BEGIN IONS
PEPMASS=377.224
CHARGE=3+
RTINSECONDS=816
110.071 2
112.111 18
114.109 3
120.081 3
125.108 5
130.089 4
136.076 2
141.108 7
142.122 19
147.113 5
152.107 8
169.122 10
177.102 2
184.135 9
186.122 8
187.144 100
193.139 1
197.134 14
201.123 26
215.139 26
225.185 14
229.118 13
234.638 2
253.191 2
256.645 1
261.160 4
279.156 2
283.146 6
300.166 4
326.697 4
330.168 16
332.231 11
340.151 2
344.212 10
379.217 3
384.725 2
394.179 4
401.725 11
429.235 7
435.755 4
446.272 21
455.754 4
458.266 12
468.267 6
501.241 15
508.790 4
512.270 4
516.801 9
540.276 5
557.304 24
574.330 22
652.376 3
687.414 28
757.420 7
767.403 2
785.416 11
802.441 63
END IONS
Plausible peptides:
#1 LTLDIQNK(+57.02)K - strong, 90%
Formula: C49H88N14O16 | Monoisotopic mass: 1128.6503 Da | Bonds covered: 8 of 8 | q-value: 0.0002 | Taxon: Homo sapiens | Precursor neutral mass: 1128.650 Da
Assignments: 147.113 is y1+, 187.144 is a2+, 201.123 is internal LD-CO, 215.139 is b2+, 229.118 is internal LD, 279.156 is y4-NH3++, 300.166 is internal NK(+57.02), 330.168 is internal TLD, 332.231 is y2+, 344.212 is y5++, 401.725 is y6++, 446.272 is y3+, 458.266 is y7++, 508.790 is y8++, 557.304 is y4-NH3+, 574.330 is y4+, 687.414 is y5+, 785.416 is y6-NH3+, 802.441 is y6+

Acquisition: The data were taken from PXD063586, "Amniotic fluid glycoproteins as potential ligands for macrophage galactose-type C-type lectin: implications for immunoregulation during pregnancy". The specimen is from Homo sapiens. Recorded for this sample: material: amniotic fluid. Proteolytic enzyme: trypsin. Spectra from Orbitrap Exploris 480.